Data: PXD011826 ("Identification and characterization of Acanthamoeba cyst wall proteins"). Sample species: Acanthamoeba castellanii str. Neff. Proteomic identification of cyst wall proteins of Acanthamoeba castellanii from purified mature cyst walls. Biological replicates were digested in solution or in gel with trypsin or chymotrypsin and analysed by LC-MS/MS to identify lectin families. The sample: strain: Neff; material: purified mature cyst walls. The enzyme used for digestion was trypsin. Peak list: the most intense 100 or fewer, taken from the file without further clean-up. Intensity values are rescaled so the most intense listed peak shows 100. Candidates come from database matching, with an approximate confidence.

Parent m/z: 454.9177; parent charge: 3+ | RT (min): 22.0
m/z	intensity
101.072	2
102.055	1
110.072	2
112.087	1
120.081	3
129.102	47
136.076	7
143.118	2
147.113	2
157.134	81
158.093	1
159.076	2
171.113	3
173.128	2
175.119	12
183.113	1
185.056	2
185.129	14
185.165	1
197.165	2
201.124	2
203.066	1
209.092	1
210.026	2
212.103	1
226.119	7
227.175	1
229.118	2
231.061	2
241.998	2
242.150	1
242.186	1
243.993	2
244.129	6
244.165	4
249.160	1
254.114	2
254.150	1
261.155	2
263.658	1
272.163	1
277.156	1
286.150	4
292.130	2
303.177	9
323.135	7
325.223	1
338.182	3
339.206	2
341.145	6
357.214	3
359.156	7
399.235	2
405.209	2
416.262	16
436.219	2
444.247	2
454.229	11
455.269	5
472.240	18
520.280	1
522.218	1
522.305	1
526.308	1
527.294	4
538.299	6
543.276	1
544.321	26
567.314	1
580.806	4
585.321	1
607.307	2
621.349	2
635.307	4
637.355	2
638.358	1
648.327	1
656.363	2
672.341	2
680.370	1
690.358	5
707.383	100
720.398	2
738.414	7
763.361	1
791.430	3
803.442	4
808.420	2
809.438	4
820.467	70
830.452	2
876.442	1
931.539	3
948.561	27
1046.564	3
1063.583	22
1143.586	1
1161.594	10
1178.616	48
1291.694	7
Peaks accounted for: 175.119: y1, 303.177: y2, 416.262: y3, 544.321: y4, 707.383: y5, 820.467: y6, 948.561: y7, 1063.583: y8, 1178.616: y9, 1291.694: y10, 185.129: b2, 543.276: b5, 656.363: b6, 158.093: y1-NH3, 286.150: y2-NH3, 399.235: y3-NH3, 526.308: y4-H2O, 527.294: y4-NH3, 690.358: y5-NH3, 803.442: y6-NH3, 931.539: y7-NH3, 1046.564: y8-NH3, 1161.594: y9-NH3, 580.806: y9-H2O++, 637.355: y10-H2O++, 157.134: a2, 272.163: a3, 201.124: ID-CO internal, 203.066: DD-CO internal, 229.118: ID internal, 231.061: DD internal, 242.150: QI internal, 242.186: KL internal, 244.129: DK internal, 249.160: LY-CO internal, 277.156: LY internal, 292.130: YQ internal, 357.214: DKL internal, 359.156: DDK internal, 472.240: IDDK internal, 520.280: DKLY internal, 101.072: imm(Q), 112.087: imm(R-NH3), 136.076: imm(Y)
First choice: AIDDKLYQIQR
Probability correct: 0.99
Theoretical neutral mass: 1361.7303 Da; Backbone bonds with an ion: 10 of 10; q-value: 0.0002; Protein match: Uncharacterized protein (ACA1_142840, L8HBI7); Protein's organism: Acanthamoeba castellanii; Precursor neutral mass: 1361.731 Da; Stretches of unproven order: none